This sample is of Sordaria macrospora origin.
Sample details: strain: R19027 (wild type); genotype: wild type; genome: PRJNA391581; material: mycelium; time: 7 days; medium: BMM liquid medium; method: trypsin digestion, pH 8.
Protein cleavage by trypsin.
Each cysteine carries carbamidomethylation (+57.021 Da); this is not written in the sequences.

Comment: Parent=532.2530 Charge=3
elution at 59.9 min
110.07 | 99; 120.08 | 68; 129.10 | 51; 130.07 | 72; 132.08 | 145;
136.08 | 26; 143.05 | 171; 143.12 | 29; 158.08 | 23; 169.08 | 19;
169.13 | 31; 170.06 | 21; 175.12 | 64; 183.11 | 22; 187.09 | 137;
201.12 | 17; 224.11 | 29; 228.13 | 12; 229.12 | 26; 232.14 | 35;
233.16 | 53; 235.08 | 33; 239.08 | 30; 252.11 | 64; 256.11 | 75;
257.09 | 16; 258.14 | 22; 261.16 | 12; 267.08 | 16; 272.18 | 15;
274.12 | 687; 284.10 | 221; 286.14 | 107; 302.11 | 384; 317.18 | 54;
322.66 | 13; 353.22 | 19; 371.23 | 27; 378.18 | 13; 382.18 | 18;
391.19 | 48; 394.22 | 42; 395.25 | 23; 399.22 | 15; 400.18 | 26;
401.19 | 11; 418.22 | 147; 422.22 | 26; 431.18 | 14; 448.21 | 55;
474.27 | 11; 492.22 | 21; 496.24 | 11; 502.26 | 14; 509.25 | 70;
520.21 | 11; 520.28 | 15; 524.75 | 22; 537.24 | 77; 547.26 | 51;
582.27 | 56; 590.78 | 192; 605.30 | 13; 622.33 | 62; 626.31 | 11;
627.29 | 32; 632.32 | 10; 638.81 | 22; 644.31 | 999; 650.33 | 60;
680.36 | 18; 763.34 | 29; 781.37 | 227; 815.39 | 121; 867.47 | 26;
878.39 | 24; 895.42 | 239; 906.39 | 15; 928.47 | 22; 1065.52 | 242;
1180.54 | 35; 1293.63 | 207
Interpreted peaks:
175.12,y1
232.14,y2
418.22,y3
547.26,y4
644.31,y5
322.66,y5++
781.37,y6
391.19,y6++
895.42,y7
448.21,y7++
1065.52,y9
1180.54,y10
590.78,y10++
1293.63,y11
302.11,b2
524.75,b9++
401.19,y3-NH3
626.31,y5-H2O
627.29,y5-NH3
382.18,y6-H2O++
878.39,y7-NH3
496.24,y8-NH3++
582.27,y10-NH3++
638.81,y11-NH3++
284.10,b2-H2O
274.12,a2
201.12,internal ID-CO
224.11,internal NH-CO
228.13,internal IN
229.12,internal ID
252.11,internal NH
286.14,internal IDG
399.22,internal IDGI
400.18,internal DGIN
422.22,internal GINH
Proposed sequence: DWIDGINHPEWGR
Match probability: 0.99
Mods: none | Molecular formula: C72H99N21O21 | Calculated mass: 1593.7324 Da | Share of listed intensity explained: 69% | Source protein: Aldose 1-epimerase (SMACR_06243, A0A8S8ZRD0) | Protein's organism: Sordaria macrospora | Neutral mass: 1593.737 Da | Peptide ends: one end was not made by the enzyme | Residues whose order the peaks leave open: D1-W2, G5-I6